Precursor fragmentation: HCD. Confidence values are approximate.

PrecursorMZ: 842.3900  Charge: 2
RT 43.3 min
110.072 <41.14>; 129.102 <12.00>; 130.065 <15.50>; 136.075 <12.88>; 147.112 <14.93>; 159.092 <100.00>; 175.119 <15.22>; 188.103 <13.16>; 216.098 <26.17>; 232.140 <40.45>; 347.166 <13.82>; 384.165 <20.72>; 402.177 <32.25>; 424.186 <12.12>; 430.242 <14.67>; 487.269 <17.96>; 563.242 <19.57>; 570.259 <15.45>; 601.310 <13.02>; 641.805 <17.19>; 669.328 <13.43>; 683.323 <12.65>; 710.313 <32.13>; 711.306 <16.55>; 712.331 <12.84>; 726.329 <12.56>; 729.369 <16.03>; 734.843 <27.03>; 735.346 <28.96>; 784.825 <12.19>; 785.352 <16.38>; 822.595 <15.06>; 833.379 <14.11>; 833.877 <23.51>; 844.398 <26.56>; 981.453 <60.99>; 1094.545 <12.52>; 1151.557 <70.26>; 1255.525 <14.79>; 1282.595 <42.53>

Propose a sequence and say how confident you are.
NTWMGLHDQNGPWK
Match probability: 99%

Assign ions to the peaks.
- 110.07: H immonium
- 129.10: y1-H2O
- 147.11: y1
- 159.09: W immonium
- 188.10: a2
- 216.10: b2
- 384.17: b3-H2O
- 402.18: b3
- 430.24: y3
- 487.27: y4
- 601.31: y5
- 641.81: y11^2
- 712.33: y6-NH3
- 726.33: y12-NH3^2
- 729.37: y6
- 734.84: y12^2
- 735.35: y12^2 M+1
- 833.38: p-H2O^2
- 833.88: p-NH3^2
- 844.40: y7
- 981.45: y8
- 1094.55: y9
- 1151.56: y10
- 1282.60: y11